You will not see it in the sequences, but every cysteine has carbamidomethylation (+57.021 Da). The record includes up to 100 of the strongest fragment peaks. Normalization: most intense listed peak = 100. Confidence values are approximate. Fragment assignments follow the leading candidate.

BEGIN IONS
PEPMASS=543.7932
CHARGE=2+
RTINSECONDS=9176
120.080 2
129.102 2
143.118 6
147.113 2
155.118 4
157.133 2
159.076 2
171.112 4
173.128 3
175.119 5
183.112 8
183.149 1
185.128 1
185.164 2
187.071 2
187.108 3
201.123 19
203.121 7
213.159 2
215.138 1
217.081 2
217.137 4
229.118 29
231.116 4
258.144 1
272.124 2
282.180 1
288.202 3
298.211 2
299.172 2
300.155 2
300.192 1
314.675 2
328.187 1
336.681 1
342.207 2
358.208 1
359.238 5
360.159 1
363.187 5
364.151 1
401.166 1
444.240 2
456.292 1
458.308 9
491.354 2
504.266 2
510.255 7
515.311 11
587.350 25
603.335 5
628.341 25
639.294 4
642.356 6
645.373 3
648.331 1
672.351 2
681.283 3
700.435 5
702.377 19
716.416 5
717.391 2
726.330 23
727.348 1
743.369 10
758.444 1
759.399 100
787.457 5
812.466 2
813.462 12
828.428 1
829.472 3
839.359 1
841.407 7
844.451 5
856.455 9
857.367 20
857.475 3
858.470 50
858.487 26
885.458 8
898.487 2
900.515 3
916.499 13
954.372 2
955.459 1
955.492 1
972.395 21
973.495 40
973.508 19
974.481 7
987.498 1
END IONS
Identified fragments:
175.119 → y1
288.202 → y2
359.238 → y3
458.308 → y4
587.350 → y5
702.377 → y6
759.399 → y7
858.470 → y8
973.495 → y9
229.118 → b2
328.187 → b3
955.492 → y9-H2O
201.123 → a2
300.192 → a3
143.118 → internal-VA-CO
157.133 → internal-AL-CO
171.112 → internal-VA
185.128 → internal-AL
272.124 → internal-DVG
300.155 → internal-EVA
401.166 → internal-VGDE
Top candidate: IDVGDEVALR
Probability: 99%
Also possible: none
Modified residues: none; Precursor error: +0.1 ppm; Protein: Translation initiation factor IF-2 (infB, A0A2I1I002); Species: Schaalia odontolytica; Precursor neutral mass: 1085.572 Da

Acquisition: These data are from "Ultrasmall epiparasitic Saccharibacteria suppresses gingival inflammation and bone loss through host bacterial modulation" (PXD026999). The material is from Schaalia odontolytica. Sample details: material: cell wall; medium: brain heart infusion (BHI) broth; time: 24 h growth; extract: mutanolysin-released cell wall proteins. Digestion protease: trypsin. Instrument | Orbitrap Fusion.